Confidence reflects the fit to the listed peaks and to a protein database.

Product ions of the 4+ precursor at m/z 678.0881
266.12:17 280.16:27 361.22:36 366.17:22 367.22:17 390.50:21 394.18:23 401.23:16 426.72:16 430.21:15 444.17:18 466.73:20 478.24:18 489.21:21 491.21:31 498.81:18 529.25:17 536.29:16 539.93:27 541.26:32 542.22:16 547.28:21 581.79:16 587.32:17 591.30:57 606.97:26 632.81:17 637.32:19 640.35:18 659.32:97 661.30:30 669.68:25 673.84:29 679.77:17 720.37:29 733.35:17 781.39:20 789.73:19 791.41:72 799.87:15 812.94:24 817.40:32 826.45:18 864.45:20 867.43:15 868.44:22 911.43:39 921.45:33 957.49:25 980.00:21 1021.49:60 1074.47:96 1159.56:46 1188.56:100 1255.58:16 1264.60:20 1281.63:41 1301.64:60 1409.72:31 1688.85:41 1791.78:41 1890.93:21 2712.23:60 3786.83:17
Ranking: {"M[+15.9949]LT[-18.0106]PAFHYDILKPYTEIMADSVR": 0.25, "MLT[-18.0106]P[+15.9949]AFHYDILKPYTEIMADSVR": 0.15}
Observed mass: 2708.323 Da
Fragment annotation, taking the likeliest candidate: 280.16 b_3-CH4SO, 361.22 y_3, 491.21 internal PYTE, 547.28 y_5, 632.81 y_11-NH3(2+), 659.32 b_6, 661.30 y_6-NH3, 673.84 precursor-NH3(4+), 791.41 y_7, 867.43 y_15-NH3(2+), 957.49 y_16(2+), 1021.49 y_9, 1074.47 b_9, 1264.60 y_11-NH3, 1281.63 y_11, 1409.72 y_12, 1688.85 b_14

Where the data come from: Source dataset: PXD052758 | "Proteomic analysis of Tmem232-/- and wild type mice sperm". The specimen is from Mus musculus. The sample: material: sperm from caudal epididymis; time: 8 weeks old; multiplexed genotypes: Tmem232 knockout and wild type. Protease for the digest: trypsin. The mass spectrometer was timsTOF Pro. Charge deconvolution was applied to those fragments whose charge was readable.